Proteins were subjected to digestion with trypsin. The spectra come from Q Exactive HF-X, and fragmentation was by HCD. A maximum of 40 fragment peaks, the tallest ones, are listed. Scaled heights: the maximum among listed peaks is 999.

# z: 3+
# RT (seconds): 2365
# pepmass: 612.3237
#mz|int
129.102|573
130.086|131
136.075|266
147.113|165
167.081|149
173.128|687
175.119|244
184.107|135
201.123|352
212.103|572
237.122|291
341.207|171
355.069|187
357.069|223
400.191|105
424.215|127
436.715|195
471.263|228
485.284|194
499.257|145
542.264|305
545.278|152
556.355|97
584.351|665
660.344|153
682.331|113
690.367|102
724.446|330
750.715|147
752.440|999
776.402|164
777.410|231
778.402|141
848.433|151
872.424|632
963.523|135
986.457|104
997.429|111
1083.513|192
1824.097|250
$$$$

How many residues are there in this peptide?
A total of 17 residues.

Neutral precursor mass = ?
1833.949 Da. Working: subtract the proton mass 1.00728 from the m/z, then multiply by 3.

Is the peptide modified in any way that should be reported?
No modification to report.

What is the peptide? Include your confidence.
SRINLPAPNPDHVGGYK (confident, 99%)

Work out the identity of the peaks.
y1-H2O at 129.10, y1-NH3 at 130.09, immonium Y at 136.08, y1 at 147.11, PN-CO internal at 184.11, PN internal at 212.10, b6(2+) at 341.21, y4 at 424.22, y8(2+) at 436.72, b4 at 471.26, y10(2+) at 542.26, a5 at 556.36, b5 at 584.35, y6 at 660.34, a7 at 724.45, b7 at 752.44, y8 at 872.42, b9 at 963.52, y9 at 986.46, y10 at 1083.51

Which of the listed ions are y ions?
y1, y4, y6, y8, y9 and y10.

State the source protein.
Electrogenic aspartate/glutamate antiporter SLC25A13, mitochondrial (SLC25A13, Q9UJS0), residues 625 to 641.

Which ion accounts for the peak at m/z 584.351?
The ion at m/z 584.351 is b5, corresponding to the first 5 residues (SRINL), charge 1+.